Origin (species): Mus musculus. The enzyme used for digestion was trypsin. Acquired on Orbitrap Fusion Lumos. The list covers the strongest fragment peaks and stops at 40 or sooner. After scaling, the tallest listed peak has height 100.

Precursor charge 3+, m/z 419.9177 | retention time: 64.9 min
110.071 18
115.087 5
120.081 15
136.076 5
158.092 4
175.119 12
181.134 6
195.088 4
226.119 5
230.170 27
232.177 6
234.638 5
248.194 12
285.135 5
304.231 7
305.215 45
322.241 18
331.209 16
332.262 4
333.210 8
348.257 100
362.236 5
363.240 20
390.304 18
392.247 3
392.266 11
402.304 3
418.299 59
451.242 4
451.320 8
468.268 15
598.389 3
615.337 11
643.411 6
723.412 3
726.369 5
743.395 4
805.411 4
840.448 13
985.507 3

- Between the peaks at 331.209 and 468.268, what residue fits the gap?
  Observed 137.059, residue mass 137.059, matched to histidine (H).

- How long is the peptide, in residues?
  The peptide has 8 residues.

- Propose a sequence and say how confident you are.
  [TMTpro]-LPQFHGVR, probability 99%

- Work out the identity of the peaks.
  b(1): 418.299
cleaved tag: 305.215
immonium H: 110.071
a(1): 390.304
y(3): 331.209
y(4): 468.268
immonium F: 120.081
y(7): 840.448
y(1): 175.119
y(5): 615.337
b(3): 643.411
y(4)^2: 234.638
y(6)-NH3: 726.369
y(6): 743.395
y(4)-NH3: 451.242
y(1)-NH3: 158.092

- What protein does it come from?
  ORM1-like protein 2 (Ormdl2, Q9CQZ0), residues 139 to 146.

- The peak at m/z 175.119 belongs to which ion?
  Assignment for m/z 175.119: y(1), i.e. the last residue (R), charge 1+.

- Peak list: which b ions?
  b1 and b3.

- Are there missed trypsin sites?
  No, none.